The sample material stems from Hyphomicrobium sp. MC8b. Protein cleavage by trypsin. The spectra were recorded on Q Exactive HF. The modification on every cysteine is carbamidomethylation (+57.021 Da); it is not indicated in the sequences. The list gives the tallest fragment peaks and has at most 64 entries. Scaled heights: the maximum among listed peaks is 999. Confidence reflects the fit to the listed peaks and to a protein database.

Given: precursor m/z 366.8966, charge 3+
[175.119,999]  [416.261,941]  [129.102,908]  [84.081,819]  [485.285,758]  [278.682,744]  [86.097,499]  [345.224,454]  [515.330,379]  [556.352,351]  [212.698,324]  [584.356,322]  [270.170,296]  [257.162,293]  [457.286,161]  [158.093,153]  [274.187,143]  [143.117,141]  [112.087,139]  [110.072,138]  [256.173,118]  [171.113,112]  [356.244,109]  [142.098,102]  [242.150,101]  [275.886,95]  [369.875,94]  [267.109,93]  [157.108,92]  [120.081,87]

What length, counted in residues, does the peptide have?
A total of 10 residues.

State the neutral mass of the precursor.
Taking the proton mass 1.00728 off the m/z and then multiplying by 3 gives 1097.668 Da.

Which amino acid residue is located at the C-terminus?
R = arginine.

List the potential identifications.
RKAEVVAAVR
Estimated probability: 99%

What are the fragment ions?
immonium K-NH3	84.081
immonium R-NH3	112.087
internal-VA-CO	143.117
y1-H2O	157.108
y1-NH3	158.093
internal-VA	171.113
y1	175.119
internal-VAA	242.150
y2-NH3	257.162
y2	274.187
y3	345.224
b3	356.244
y4	416.261
a4	457.286
b4	485.285
y5	515.330
b5	584.356